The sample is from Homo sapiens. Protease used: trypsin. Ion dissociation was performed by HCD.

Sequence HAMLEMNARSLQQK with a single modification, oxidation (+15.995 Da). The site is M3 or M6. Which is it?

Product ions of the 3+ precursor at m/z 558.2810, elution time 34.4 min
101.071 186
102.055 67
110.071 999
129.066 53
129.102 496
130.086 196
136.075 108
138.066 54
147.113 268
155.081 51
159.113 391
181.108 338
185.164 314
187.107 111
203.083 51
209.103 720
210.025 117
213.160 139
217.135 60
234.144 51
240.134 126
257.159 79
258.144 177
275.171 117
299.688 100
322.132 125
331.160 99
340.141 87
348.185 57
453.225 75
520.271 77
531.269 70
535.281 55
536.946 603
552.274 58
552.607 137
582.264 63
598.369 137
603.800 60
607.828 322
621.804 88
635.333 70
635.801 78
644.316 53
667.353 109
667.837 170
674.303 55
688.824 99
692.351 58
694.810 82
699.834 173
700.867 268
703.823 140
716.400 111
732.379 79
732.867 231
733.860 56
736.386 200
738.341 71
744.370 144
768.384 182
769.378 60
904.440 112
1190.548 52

Fits M6, not M3: b3 at 340.141, b4 at 453.225 and y11 2+ at 667.353. The modification is located at M6, i.e. HAMLEM[Oxidation]NARSLQQK.

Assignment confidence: almost certain
Annotation: 147.113 y1, 275.171 y2, 667.353 y11 2+, 732.867 y12 2+, 768.384 y13 2+, 209.103 b2, 340.141 b3, 453.225 b4, 582.264 b5, 635.801 b11 2+, 699.834 b12 2+, 129.102 y1-H2O, 130.086 y1-NH3, 257.159 y2-H2O, 258.144 y2-NH3, 700.867 y12-CH4SO 2+, 736.386 y13-CH4SO 2+, 322.132 b3-H2O, 181.108 a2, 536.946 precursor-CH4SO 3+, 552.274 precursor-H2O 3+, 552.607 precursor-NH3 3+, 203.083 int AM, 101.071 immonium Q, 102.055 immonium E, 110.071 immonium H